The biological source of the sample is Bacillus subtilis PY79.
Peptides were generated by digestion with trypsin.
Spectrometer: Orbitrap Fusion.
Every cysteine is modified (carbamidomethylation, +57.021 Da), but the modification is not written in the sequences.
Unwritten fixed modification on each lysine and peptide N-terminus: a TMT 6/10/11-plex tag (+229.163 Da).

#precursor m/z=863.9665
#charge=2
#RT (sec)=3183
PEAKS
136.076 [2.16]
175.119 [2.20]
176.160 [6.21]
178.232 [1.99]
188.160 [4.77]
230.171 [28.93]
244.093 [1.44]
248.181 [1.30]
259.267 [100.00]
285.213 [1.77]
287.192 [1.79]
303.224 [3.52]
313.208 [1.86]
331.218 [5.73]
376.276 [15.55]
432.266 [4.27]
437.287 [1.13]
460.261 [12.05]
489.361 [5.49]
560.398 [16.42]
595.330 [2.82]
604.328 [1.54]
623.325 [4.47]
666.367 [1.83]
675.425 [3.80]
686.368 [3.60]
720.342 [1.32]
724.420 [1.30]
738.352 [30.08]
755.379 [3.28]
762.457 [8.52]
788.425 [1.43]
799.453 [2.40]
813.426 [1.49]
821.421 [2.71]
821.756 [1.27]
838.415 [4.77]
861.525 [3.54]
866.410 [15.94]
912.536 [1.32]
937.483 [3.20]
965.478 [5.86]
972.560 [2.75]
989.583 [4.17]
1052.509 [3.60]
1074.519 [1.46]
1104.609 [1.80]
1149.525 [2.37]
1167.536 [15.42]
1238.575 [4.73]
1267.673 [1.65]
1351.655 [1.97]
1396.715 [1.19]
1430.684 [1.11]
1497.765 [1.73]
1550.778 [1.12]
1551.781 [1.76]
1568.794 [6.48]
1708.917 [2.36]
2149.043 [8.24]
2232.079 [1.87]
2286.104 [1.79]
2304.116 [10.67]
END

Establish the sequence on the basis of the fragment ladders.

The precursor appears at m/z 863.9665 with charge 2+; its neutral mass is 1725.918 Da.

y ladder (C-terminus first), start = water + proton (19.018):
y1 376.276: +357.258 = K(+229.16)
y2 489.361: +113.085 = L/I
y3 560.398: +71.037 = A
y4 675.425: +115.027 = D
y5 762.457: +87.032 = S
y6 861.525: +99.068 = V
y7 989.583: +128.058 = Q
y8 1104.609: +115.026 = D
y9 1267.673: +163.064 = Y
y10 1396.715: +129.042 = E
Going from the last y ion to the whole peptide (MH+): 330.21 = T with the terminal +229.16

For the b series, read from the N-terminus and start from a proton (1.007):
b1 331.218: +330.211 = T with the terminal +229.16
b2 460.261: +129.043 = E
b3 623.325: +163.064 = Y
b4 738.352: +115.027 = D
b5 866.410: +128.058 = Q
b6 965.478: +99.068 = V
b7 1052.509: +87.031 = S
b8 1167.536: +115.027 = D
b9 1238.575: +71.039 = A
b10 1351.655: +113.080 = L/I
Beyond the last b ion, up to the whole peptide (MH+, less water): 357.26 = K(+229.16)

Result: TEYDQVSDALK, 1725.919 Da (calculated). The steps do not tell L from I, so the letters chosen there are not shown by the ladders.

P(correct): 99%
Peak labels:
136.076  immonium Y
230.171  cleaved tag
244.093  internal DQ
303.224  a1
331.218  b1
376.276  y1
432.266  a2
460.261  b2
489.361  y2
560.398  y3
595.330  a3
623.325  b3
675.425  y4
720.342  b4-H2O
738.352  b4
762.457  y5
838.415  a5
861.525  y6
866.410  b5
937.483  a6
965.478  b6
972.560  y7-NH3
989.583  y7
1052.509  b7
1104.609  y8
1149.525  b8-H2O
1167.536  b8
1238.575  b9
1267.673  y9
1351.655  b10
1396.715  y10